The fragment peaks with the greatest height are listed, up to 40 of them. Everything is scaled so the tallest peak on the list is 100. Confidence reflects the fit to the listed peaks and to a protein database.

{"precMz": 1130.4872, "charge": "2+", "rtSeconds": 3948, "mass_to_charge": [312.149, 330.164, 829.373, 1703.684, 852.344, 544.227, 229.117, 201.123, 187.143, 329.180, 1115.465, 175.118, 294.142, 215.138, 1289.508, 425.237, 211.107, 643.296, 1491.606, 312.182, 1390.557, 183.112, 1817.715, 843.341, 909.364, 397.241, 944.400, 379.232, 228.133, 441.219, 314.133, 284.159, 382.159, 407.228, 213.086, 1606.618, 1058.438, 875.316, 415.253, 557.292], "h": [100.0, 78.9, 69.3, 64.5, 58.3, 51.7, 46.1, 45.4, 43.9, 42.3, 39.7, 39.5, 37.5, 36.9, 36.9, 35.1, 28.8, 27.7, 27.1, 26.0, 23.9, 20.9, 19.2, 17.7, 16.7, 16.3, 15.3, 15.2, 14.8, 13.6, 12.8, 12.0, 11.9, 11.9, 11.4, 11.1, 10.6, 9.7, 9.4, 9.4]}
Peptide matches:
- EVTINPDTTC(pam)GNDWVCEHR	90%
Mods: propionamide on C10
Monoisotopic mass: 2258.9685 Da
Precursor error: -3.8 ppm
Intensity explained: 78%
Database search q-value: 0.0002
Neutral mass: 2258.960 Da
Order not fixed by the main ion series: E1-V2, E17-H18
What each peak is: [(175.118, "y_1"), (441.219, "y_3"), (544.227, "y_4"), (643.296, "y_5"), (829.373, "y_6"), (944.400, "y_7"), (1058.438, "y_8"), (1115.465, "y_9"), (1289.508, "y_10"), (1390.557, "y_11"), (1491.606, "y_12"), (1606.618, "y_13"), (1703.684, "y_14"), (852.344, "y_14++"), (1817.715, "y_15"), (909.364, "y_15++"), (229.117, "b_2"), (330.164, "b_3"), (557.292, "b_5"), (843.341, "y_14-H2O++"), (211.107, "b_2-H2O"), (425.237, "b_4-H2O"), (201.123, "a_2"), (187.143, "int TI-CO"), (213.086, "int PD"), (215.138, "int TI"), (228.133, "int IN"), (314.133, "int PDT"), (329.180, "int TIN")]

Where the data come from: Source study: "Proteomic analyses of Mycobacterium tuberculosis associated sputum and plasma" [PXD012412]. The study's record names Mycobacterium tuberculosis and Homo sapiens. The sample: extract: FASP tryptic digest. Proteolytic enzyme: trypsin. The peptide ions were fragmented by HCD; the mass spectrometer was Q Exactive.